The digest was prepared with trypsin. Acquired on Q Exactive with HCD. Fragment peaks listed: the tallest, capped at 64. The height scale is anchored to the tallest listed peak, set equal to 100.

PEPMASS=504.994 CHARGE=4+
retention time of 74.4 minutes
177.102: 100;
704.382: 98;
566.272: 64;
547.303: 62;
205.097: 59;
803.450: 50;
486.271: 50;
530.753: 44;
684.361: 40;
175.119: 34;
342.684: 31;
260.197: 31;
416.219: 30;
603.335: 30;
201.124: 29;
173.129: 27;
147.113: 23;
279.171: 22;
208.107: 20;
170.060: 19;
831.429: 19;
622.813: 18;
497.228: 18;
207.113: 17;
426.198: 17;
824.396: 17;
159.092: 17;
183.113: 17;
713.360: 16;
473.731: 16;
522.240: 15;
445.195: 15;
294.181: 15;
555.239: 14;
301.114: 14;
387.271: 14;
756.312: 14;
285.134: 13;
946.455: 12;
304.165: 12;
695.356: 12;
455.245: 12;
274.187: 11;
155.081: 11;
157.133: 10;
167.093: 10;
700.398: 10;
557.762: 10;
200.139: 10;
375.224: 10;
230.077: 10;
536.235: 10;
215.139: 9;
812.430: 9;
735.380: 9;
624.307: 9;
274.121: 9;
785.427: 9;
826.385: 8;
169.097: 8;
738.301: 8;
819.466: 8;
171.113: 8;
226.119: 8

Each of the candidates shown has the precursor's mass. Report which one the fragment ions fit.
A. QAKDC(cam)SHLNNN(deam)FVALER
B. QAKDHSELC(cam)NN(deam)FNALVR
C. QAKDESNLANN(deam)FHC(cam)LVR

Answer: C (QAKDESNLANN(deam)FHC(cam)LVR). Matched b and y ions: 3 for A, 3 for B and 13 for C.

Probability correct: 99%
What each peak is: y1 (175.119), y2 (274.187), y3 (387.271), y4 (547.303), y5 (684.361), y5^2 (342.684), y6 (831.429), y6^2 (416.219), y7 (946.455), y7^2 (473.731), y8^2 (530.753), y9^2 (566.272), y10^2 (622.813), y8-17^2 (522.240), y9-17^2 (557.762), b4-17 (426.198), b5-17 (555.239), b7-17 (756.312), internal ANN(deam) (301.114)